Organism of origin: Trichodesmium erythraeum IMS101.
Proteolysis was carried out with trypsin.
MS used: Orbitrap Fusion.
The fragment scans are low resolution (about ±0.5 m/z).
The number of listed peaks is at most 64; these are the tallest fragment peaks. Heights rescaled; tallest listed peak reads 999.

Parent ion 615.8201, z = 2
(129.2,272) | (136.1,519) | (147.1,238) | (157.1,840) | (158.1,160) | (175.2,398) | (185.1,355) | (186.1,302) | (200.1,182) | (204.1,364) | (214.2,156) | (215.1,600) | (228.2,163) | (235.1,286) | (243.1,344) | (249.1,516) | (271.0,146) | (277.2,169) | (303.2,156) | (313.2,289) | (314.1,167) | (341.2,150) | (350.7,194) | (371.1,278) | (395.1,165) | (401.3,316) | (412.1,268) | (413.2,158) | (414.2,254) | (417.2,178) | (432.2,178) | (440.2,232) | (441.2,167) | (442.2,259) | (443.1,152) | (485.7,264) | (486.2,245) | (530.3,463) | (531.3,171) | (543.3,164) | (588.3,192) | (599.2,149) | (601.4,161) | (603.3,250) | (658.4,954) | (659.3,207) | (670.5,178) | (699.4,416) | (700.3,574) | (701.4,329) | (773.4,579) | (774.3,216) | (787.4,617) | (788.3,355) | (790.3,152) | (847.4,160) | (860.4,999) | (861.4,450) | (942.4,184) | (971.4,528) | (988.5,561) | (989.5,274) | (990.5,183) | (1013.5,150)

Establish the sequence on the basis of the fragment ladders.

Since the precursor at m/z 615.8201 has charge 2+, its neutral mass is 1229.626 Da.

y ions: C-terminus first, starting mass water plus a proton (19.018):
y1 175.2: +156.2 = R
y3 401.3: +226.1 = a mass that would fit E + P, or L/I + L/I
y4 530.3: +129.0 = E
y5 601.4: +71.1 = A
y6 658.4: +57.0 = G
y7 773.4: +115.0 = D
y8 860.4: +87.0 = S
y9 988.5: +128.1 = K/Q
From the end of the y ladder to the whole peptide (MH+): 242.1 = a mass that would fit E + L/I, or K/Q + N

b series from the N-terminal end, starting value H+ (1.007):
b2 243.1: +242.1 = a mass that would fit E + L/I, or K/Q + N
b3 371.1: +128.0 = K/Q

Sequence with mass gaps: (242.1 Da)(K/Q)SDGAE(226.1 Da)R.

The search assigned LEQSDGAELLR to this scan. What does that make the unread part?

- LE: calculated 242.127, observed 242.1
- LL: calculated 226.168, observed 226.1
Its calculated mass is 1229.625 Da, and the precursor gives 1229.626.

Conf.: confident, 99%
Identified fragments: 175.2 -> y1 | 401.3 -> y3 | 530.3 -> y4 | 601.4 -> y5 | 658.4 -> y6 | 773.4 -> y7 | 860.4 -> y8 | 988.5 -> y9 | 243.1 -> b2 | 371.1 -> b3 | 157.1 -> y1-H2O | 440.2 -> b4-H2O | 215.1 -> a2 | 531.3 -> y4 iso1 | 659.3 -> y6 iso1 | 774.3 -> y7 iso1 | 861.4 -> y8 iso1 | 989.5 -> y9 iso1